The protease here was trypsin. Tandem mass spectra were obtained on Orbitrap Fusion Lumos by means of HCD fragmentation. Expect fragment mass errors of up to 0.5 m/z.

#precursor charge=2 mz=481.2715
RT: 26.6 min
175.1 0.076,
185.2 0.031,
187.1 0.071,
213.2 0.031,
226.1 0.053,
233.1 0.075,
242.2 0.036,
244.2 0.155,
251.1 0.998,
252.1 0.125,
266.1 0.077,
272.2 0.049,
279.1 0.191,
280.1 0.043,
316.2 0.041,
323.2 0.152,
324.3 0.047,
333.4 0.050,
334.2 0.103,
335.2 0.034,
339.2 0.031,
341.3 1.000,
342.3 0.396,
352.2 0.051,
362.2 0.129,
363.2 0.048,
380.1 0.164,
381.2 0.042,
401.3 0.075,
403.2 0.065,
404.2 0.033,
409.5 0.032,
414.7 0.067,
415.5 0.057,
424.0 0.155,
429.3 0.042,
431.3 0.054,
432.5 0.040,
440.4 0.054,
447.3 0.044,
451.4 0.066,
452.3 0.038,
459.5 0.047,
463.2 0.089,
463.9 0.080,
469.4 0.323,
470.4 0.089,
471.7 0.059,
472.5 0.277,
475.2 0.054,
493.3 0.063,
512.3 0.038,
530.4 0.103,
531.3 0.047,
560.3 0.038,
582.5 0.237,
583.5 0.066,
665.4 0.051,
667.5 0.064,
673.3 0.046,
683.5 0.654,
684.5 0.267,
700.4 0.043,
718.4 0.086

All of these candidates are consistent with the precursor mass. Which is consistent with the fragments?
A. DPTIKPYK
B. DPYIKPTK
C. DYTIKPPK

C - DYTIKPPK.

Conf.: 0.99
Peaks accounted for:
226.1	y2-H2O
244.2	y2
251.1	a2
279.1	b2
323.2	y3-H2O
341.3	y3
352.2	a3
362.2	b3-H2O
380.1	b3
381.2	b3 iso1
424.0	y7^2+
469.4	y4
470.4	y4 iso1
472.5	precursor-H2O^2+
475.2	b4-H2O
493.3	b4
582.5	y5
583.5	y5 iso1
665.4	y6-H2O
683.5	y6
684.5	y6 iso1
700.4	b6-H2O
718.4	b6